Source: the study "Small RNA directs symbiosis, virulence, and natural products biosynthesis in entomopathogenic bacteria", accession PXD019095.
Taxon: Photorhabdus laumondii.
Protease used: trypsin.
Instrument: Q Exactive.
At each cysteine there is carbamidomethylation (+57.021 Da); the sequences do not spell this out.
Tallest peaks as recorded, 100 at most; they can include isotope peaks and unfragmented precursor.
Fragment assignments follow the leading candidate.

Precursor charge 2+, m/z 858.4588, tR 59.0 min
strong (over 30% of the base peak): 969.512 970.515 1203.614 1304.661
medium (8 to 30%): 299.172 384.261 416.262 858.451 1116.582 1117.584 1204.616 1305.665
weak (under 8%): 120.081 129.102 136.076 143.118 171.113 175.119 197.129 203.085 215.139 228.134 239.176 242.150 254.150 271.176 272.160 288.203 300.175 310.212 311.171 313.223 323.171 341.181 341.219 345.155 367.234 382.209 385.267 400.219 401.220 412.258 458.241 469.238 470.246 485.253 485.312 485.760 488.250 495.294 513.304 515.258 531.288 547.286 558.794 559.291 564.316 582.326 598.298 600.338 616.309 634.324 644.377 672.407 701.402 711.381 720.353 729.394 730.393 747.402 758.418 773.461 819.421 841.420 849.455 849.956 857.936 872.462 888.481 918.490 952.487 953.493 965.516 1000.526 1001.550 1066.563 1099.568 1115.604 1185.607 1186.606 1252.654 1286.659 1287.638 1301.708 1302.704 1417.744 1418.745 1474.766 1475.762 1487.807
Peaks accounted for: 175.119 = y1, 288.203 = y2, 416.262 = y3, 531.288 = y4, 644.377 = y5, 758.418 = y6, 872.462 = y7, 969.512 = y8, 1116.582 = y9, 558.794 = y9++, 1203.614 = y10, 1304.661 = y11, 1417.744 = y12, 1474.766 = y13, 242.150 = b3, 299.172 = b4, 412.258 = b5, 513.304 = b6, 600.338 = b7, 747.402 = b8, 271.176 = y2-NH3, 952.487 = y8-NH3, 1286.659 = y11-H2O, 1287.638 = y11-NH3, 495.294 = b6-H2O, 582.326 = b7-H2O, 729.394 = b8-H2O, 384.261 = a5, 485.312 = a6, 849.455 = p-H2O++, 858.451 = p++, 143.118 = int. GI-CO, 171.113 = int. GI, 197.129 = int. LT-H2O, 215.139 = int. LT, 228.134 = int. NL, 254.150 = int. GLT-H2O, 272.160 = int. GLT, 341.219 = int. GIGL, 120.081 = imm F, 300.175 = b4 isotope, 385.267 = a5 isotope, 559.291 = y9++ isotope, 730.393 = b8-H2O isotope, 849.956 = p-H2O++ isotope, 953.493 = y8-NH3 isotope, 970.515 = y8 isotope, 1117.584 = y9 isotope, 1204.616 = y10 isotope, 1305.665 = y11 isotope, 1418.745 = y12 isotope, 1475.762 = y13 isotope
Sequence: AGIGLTSFPNNLDQLR
Conf.: very strong, 99%
Competing matches: none
Precursor mass error: +1.6 ppm; Intensity explained: 82%; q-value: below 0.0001; Protein match: Arginine N-succinyltransferase (astA, Q7N2G8); Residues: 22-37; Protein's organism: Photorhabdus laumondii